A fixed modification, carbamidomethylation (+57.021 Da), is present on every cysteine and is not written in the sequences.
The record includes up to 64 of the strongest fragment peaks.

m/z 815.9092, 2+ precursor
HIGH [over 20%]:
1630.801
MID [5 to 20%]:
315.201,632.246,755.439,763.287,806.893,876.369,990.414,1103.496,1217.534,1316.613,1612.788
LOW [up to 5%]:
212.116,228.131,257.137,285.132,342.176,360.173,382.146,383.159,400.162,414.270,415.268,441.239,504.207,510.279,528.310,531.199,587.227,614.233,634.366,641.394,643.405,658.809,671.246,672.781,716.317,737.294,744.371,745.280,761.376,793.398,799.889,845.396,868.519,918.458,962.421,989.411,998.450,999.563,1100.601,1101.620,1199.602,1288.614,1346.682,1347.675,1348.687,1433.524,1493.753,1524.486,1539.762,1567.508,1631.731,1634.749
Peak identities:
  315.201 y(3)
  414.270 y(4)
  528.310 y(5)
  641.394 y(6)
  755.439 y(7)
  868.519 y(8)
  999.563 y(9)
  1100.601 y(10)
  1346.682 y(12)
  1493.753 y(13)
  285.132 b(2)
  400.162 b(3)
  531.199 b(4)
  632.246 b(5)
  763.287 b(6)
  876.369 b(7)
  990.414 b(8)
  1103.496 b(9)
  1217.534 b(10)
  1316.613 b(11)
  658.809 b(11)++
  382.146 b(3)-H2O
  614.233 b(5)-H2O
  745.280 b(6)-H2O
  257.137 a(2)
  962.421 a(8)
  1288.614 a(11)
  806.893 parent-H2O++
  1630.801 parent
  228.131 IN internal
  342.176 NLN internal
  1347.675 y(12) iso1
  1348.687 y(12) iso2
Leading candidate: HFDMTMINLNVPAK, probability 0.99
Molecular formula: C72H115N19O20S2
Calculated mass: 1629.8007 Da
Precursor error: +1.9 ppm
Intensity explained: 80%
Bond coverage: 11 of 13
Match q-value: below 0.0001
Measured neutral mass: 1629.804 Da
Order not fixed by the main ion series: P12-K14

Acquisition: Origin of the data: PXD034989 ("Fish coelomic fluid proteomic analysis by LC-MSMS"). The proteins had been digested by trypsin. The experiment used timsTOF Pro as its mass spectrometer.